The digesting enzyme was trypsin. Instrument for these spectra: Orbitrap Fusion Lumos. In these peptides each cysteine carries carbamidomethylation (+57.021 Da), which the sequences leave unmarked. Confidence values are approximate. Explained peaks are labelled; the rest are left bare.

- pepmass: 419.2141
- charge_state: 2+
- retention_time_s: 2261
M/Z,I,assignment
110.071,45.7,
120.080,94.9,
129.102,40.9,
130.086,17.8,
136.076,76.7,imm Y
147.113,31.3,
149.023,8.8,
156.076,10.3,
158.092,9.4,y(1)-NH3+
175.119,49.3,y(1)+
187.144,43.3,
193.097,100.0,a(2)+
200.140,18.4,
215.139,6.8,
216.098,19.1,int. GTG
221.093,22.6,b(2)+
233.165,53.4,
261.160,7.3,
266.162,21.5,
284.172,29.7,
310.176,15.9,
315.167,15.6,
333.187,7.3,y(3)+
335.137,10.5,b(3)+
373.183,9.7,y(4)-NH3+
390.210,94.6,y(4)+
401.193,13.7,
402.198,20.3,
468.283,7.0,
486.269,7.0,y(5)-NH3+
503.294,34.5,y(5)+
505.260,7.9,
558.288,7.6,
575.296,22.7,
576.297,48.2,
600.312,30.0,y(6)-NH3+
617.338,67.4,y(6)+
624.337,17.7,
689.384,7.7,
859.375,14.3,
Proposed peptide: GYNIGTGR
Estimated probability: 0.99
Mass error: -0.5 ppm
Explained intensity: 46%
Bonds covered: 5 of 7
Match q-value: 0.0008
Stretches of unproven order: G1-Y2, T6-G7